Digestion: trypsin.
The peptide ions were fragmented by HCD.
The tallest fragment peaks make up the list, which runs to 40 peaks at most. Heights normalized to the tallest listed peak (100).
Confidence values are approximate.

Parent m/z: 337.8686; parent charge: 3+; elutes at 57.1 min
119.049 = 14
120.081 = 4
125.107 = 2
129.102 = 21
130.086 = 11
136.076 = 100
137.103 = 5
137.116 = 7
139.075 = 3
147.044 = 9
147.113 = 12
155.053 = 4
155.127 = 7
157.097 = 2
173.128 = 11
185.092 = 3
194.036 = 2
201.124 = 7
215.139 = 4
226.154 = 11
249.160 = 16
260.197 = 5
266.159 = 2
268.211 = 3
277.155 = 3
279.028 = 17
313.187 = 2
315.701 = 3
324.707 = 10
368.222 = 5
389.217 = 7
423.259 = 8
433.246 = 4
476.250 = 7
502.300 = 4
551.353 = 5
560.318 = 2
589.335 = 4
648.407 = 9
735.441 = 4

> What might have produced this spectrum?
- YLSPKYIK (very high, 99%)

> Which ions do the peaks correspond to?
147.11 y1 | 260.20 y2 | 423.26 y3 | 551.35 y4 | 648.41 y5 | 324.71 y5++ | 735.44 y6 | 368.22 y6++ | 277.16 b2 | 589.34 b5 | 433.25 b7++ | 129.10 y1-H2O | 130.09 y1-NH3 | 249.16 a2 | 157.10 internal SP-CO | 173.13 internal LS-CO | 185.09 internal SP | 201.12 internal LS | 226.15 internal PK | 313.19 internal SPK | 389.22 internal PKY | 476.25 internal SPKY | 502.30 internal PKYI | 136.08 imm. Y

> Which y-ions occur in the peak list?
y1, y2, y3, y4, y5 and y6.

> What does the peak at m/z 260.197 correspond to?
Identity of m/z 260.197: y2 - the last 2 residues (IK), charge 1+.